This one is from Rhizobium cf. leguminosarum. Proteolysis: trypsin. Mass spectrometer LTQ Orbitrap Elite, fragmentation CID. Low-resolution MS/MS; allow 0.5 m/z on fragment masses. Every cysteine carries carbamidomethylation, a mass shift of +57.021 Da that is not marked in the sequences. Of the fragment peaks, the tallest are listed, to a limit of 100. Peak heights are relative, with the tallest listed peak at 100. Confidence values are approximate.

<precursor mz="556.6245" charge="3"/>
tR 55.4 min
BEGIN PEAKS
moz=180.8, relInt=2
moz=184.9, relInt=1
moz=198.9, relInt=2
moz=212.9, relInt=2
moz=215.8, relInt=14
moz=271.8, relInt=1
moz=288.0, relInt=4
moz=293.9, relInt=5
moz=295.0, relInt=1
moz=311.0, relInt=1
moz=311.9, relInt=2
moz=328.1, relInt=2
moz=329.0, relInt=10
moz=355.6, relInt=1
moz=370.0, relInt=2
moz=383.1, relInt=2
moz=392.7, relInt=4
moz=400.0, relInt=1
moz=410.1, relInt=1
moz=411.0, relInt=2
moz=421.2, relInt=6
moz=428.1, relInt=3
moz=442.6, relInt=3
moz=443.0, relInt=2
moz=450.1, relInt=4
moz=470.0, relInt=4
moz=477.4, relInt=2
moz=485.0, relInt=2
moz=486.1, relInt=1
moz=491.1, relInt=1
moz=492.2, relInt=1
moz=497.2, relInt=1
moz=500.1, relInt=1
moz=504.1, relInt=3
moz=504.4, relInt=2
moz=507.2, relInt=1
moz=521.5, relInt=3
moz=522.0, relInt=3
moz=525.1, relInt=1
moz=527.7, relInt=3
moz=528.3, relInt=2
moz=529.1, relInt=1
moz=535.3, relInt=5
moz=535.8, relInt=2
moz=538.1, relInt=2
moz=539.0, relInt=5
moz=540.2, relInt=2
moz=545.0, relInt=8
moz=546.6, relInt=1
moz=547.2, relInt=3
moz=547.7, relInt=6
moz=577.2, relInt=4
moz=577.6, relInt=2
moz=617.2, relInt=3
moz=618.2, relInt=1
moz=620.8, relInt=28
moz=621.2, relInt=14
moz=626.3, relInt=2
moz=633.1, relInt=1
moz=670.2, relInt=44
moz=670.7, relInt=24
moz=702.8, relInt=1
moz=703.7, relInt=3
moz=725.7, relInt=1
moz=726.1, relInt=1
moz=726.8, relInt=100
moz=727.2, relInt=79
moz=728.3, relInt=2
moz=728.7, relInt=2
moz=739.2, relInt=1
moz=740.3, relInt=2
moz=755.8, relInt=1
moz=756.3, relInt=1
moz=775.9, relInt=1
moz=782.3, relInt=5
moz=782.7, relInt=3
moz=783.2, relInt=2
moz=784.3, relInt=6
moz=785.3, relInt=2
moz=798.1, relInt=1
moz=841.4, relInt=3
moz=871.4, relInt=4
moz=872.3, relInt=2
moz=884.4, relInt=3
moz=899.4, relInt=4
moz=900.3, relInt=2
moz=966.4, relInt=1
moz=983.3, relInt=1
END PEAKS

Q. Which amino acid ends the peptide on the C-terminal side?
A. K (lysine).

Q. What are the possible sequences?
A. SQLVSVADELGVGHEK
Chance of being right: 0.99

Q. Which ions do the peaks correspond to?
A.
| m/z | ion |
|---|---|
| 198.9 | b2-NH3 |
| 215.8 | b2 |
| 329.0 | b3 |
| 428.1 | b4 |
| 470.0 | y4 |
| 577.2 | y11++ |
| 620.8 | y12++ |
| 626.3 | y6 |
| 670.2 | y13++ |
| 726.8 | y14++ |

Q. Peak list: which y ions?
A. y4, y6, y11, y12, y13 and y14.

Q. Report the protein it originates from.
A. 5-dehydro-2-deoxygluconokinase (A4A59_17525, A0A154IK11, Rhizobium leguminosarum), residues 378 to 393 (other genes whose proteins hold it: 9).